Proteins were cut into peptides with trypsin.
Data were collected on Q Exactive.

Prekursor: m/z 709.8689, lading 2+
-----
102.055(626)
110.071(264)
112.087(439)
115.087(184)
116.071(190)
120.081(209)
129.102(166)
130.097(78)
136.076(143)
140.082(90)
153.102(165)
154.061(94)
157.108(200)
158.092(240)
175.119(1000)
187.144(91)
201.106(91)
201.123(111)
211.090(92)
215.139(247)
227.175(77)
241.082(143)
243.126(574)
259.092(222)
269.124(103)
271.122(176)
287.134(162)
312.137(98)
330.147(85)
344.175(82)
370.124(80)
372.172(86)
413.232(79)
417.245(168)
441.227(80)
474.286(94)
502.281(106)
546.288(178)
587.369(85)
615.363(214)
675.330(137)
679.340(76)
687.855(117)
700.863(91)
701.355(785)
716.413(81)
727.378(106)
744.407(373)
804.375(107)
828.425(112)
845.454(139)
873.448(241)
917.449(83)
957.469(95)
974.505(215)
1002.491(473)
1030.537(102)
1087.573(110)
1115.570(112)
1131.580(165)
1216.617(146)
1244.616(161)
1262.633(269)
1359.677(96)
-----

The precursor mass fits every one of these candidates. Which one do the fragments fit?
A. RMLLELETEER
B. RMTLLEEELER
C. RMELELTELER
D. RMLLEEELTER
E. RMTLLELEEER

Option B: RMTLLEEELER. Ion types: b and y; matched: 5 for A, 16 for B, 9 for C, 5 for D and 12 for E.

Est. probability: 99%
Peaks accounted for:
- 175.119: y1 +R
- 417.245: y3 +LE
- 546.288: y4 +E
- 675.330: y5 +E
- 804.375: y6 +E
- 917.449: y7 +L
- 1030.537: y8 +L
- 1131.580: y9 +T
- 1262.633: y10 +M
- 502.281: b4
- 615.363: b5 +L
- 744.407: b6 +E
- 873.448: b7 +E
- 1002.491: b8 +E
- 1115.570: b9 +L
- 1244.616: b10 +E
- 157.108: y1-H2O
- 158.092: y1-NH3
- 287.134: y2-NH3
- 271.122: b2-NH3
- 372.172: b3-NH3
- 727.378: b6-NH3
- 474.286: a4
- 587.369: a5
- 716.413: a6
- 845.454: a7
- 1087.573: a9
- 1216.617: a10
- 700.863: parent-H2O 2+
- 701.355: parent-NH3 2+
- 187.144: internal TL-CO
- 215.139: internal TL
- 227.175: internal LL
- 241.082: internal EE-H2O
- 259.092: internal EE
- 102.055: immonium E
- 112.087: immonium R-NH3